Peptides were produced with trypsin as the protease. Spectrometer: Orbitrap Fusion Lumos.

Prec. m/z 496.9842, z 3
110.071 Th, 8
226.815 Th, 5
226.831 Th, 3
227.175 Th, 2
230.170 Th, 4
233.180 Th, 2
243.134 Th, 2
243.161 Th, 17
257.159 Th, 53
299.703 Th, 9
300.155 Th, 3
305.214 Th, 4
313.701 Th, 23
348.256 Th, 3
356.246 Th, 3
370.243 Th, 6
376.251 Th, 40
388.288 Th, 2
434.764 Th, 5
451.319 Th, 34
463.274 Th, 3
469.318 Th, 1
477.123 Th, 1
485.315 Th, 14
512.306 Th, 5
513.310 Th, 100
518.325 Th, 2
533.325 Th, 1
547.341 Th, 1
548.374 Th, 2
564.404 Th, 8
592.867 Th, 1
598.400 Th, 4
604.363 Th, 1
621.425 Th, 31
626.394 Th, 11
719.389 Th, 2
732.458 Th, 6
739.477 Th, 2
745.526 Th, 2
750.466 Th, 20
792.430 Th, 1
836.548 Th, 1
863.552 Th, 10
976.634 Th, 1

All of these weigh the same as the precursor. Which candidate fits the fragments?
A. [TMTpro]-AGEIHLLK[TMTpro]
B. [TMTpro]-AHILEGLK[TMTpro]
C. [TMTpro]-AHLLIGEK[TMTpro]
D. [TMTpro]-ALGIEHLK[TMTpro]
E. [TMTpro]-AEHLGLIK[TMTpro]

B. The b and y ions that match come to 4 for A, 15 for B, 11 for C, 4 for D and 4 for E.

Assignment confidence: very high
Interpreted peaks: imm(H) (110.071), int IL (227.175), int LE (243.134), b2 2+ (257.159), int LEG (300.155), cleaved tag (305.214), b3 2+ (313.701), a1 (348.256), b4 2+ (370.243), b1 (376.251), b5 2+ (434.764), y1 (451.319), b6 2+ (463.274), a2 (485.315), b2 (513.310), y2 (564.404), a3 (598.400), y3 (621.425), b3 (626.394), y4-H2O (732.458), b4 (739.477), y4 (750.466), y5 (863.552), y6 (976.634)